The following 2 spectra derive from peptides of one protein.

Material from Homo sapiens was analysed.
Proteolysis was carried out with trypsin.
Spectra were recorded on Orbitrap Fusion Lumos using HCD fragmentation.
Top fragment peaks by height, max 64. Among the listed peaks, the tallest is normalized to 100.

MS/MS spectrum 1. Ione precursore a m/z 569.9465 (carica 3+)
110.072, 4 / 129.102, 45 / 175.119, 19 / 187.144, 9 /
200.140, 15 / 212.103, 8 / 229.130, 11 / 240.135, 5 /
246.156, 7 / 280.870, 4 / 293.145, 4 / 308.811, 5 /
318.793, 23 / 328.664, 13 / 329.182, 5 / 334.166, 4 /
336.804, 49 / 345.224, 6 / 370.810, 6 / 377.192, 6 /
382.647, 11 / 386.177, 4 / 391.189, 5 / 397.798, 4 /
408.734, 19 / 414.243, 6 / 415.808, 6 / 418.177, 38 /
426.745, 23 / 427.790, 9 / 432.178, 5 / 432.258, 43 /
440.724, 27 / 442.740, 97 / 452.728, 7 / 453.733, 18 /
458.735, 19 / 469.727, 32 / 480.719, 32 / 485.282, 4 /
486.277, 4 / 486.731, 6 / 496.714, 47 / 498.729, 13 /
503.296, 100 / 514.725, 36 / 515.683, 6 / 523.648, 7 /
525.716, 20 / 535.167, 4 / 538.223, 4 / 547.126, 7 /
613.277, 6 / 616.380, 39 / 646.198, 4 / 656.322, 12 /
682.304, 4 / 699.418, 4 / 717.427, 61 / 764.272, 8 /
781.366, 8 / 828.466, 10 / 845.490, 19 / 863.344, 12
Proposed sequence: AKEM[+15.9949]HC[+47.9847]VQTIASVAR
Conf.: 85%
Peak labels:
110.072, 4 (imm H) / 129.102, 45 (none) / 175.119, 19 (y1) / 187.144, 9 (none) /
200.140, 15 (b2) / 212.103, 8 (none) / 229.130, 11 (y2-17) / 240.135, 5 (none) /
246.156, 7 (y2) / 280.870, 4 (none) / 293.145, 4 (none) / 308.811, 5 (none) /
318.793, 23 (none) / 328.664, 13 (none) / 329.182, 5 (b3) / 334.166, 4 (none) /
336.804, 49 (none) / 345.224, 6 (y3) / 370.810, 6 (none) / 377.192, 6 (none) /
382.647, 11 (none) / 386.177, 4 (none) / 391.189, 5 (none) / 397.798, 4 (none) /
408.734, 19 (none) / 414.243, 6 (y4-18) / 415.808, 6 (none) / 418.177, 38 (none) /
426.745, 23 (none) / 427.790, 9 (none) / 432.178, 5 (b7(2+)) / 432.258, 43 (y4) /
440.724, 27 (none) / 442.740, 97 (none) / 452.728, 7 (none) / 453.733, 18 (none) /
458.735, 19 (none) / 469.727, 32 (none) / 480.719, 32 (none) / 485.282, 4 (y5-18) /
486.277, 4 (none) / 486.731, 6 (none) / 496.714, 47 (none) / 498.729, 13 (none) /
503.296, 100 (y5) / 514.725, 36 (none) / 515.683, 6 (none) / 523.648, 7 (none) /
525.716, 20 (none) / 535.167, 4 (int M[+15.9949]HC[+47.9847]V) / 538.223, 4 (none) / 547.126, 7 (none) /
613.277, 6 (b5) / 616.380, 39 (y6) / 646.198, 4 (none) / 656.322, 12 (none) /
682.304, 4 (b12(2+)) / 699.418, 4 (y7-18) / 717.427, 61 (y7) / 764.272, 8 (b6) /
781.366, 8 (none) / 828.466, 10 (y8-17) / 845.490, 19 (y8) / 863.344, 12 (b7)

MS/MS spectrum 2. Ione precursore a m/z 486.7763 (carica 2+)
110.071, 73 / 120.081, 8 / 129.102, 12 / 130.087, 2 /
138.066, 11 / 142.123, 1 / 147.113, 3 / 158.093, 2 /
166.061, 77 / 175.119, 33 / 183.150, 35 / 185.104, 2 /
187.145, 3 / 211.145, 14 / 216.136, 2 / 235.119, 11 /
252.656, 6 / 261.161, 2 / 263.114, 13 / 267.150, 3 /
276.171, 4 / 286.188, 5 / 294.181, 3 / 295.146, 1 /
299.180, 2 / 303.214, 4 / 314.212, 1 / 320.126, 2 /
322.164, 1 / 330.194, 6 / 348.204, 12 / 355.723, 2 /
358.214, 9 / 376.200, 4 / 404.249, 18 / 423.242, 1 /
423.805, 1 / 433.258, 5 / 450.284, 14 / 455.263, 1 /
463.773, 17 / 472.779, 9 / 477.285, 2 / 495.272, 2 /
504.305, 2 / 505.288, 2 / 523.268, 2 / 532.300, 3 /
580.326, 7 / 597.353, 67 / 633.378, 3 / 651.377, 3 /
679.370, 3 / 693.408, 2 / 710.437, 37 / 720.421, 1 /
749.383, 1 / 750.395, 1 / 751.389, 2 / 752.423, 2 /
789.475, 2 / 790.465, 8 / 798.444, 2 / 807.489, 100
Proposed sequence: [+27.9949]-HPIFFKR
Conf.: 90%
Peak labels:
110.071, 73 (imm H) / 120.081, 8 (imm F) / 129.102, 12 (none) / 130.087, 2 (none) /
138.066, 11 (a1) / 142.123, 1 (none) / 147.113, 3 (none) / 158.093, 2 (y1-17) /
166.061, 77 (b1) / 175.119, 33 (y1) / 183.150, 35 (int PI-28) / 185.104, 2 (none) /
187.145, 3 (none) / 211.145, 14 (int PI) / 216.136, 2 (none) / 235.119, 11 (a2) /
252.656, 6 (none) / 261.161, 2 (int IF) / 263.114, 13 (b2) / 267.150, 3 (int FF-28) /
276.171, 4 (int FK) / 286.188, 5 (y2-17) / 294.181, 3 (none) / 295.146, 1 (int FF) /
299.180, 2 (y4(2+)) / 303.214, 4 (y2) / 314.212, 1 (none) / 320.126, 2 (none) /
322.164, 1 (none) / 330.194, 6 (none) / 348.204, 12 (a3) / 355.723, 2 (y5(2+)) /
358.214, 9 (int PIF) / 376.200, 4 (b3) / 404.249, 18 (y6(2+)) / 423.242, 1 (int FFK) /
423.805, 1 (none) / 433.258, 5 (y3-17) / 450.284, 14 (y3) / 455.263, 1 (none) /
463.773, 17 (none) / 472.779, 9 (none) / 477.285, 2 (none) / 495.272, 2 (a4) /
504.305, 2 (none) / 505.288, 2 (none) / 523.268, 2 (b4) / 532.300, 3 (none) /
580.326, 7 (y4-17) / 597.353, 67 (y4) / 633.378, 3 (int PIFFK) / 651.377, 3 (none) /
679.370, 3 (none) / 693.408, 2 (y5-17) / 710.437, 37 (y5) / 720.421, 1 (none) /
749.383, 1 (none) / 750.395, 1 (none) / 751.389, 2 (none) / 752.423, 2 (none) /
789.475, 2 (none) / 790.465, 8 (y6-17) / 798.444, 2 (none) / 807.489, 100 (y6)

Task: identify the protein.
GATOR2 complex protein WDR24 (WDR24, Q96S15).

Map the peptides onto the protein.
AKEMHCVQTIASVAR (242-256), HPIFFKR (375-381).

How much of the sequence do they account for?
In residues: 22 of 790, or 3%.